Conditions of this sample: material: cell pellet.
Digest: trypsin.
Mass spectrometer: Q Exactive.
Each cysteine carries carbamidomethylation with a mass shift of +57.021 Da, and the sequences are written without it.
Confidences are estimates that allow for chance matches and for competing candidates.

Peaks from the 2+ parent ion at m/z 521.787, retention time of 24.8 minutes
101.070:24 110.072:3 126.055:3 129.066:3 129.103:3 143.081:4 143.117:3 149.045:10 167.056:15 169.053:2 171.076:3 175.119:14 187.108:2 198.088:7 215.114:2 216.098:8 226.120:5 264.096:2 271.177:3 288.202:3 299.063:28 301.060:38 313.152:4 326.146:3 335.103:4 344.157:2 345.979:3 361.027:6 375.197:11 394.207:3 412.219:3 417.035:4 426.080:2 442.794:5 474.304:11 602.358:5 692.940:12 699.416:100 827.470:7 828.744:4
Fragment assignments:
Q immonium: 101.070
y1: 175.119
int. SV: 187.108
b2-H2O: 198.088
b2: 216.098
int. QP: 226.120
y2-NH3: 271.177
y2: 288.202
int. PQS: 313.152
b3-H2O: 326.146
b3: 344.157
int. PQSV: 412.219
y4: 474.304
y5: 602.358
y6: 699.416
y7: 827.470
Putative IDs:
- NTQPQSVIR (high, 99%)
Elemental formula: C43H75N15O15; Calculated mass: 1041.5567 Da; Matched intensity: 54%; Bonds covered: 6 of 8; Cleavage: one end was not made by the enzyme; Stretches of unproven order: N1-T2, S6-V7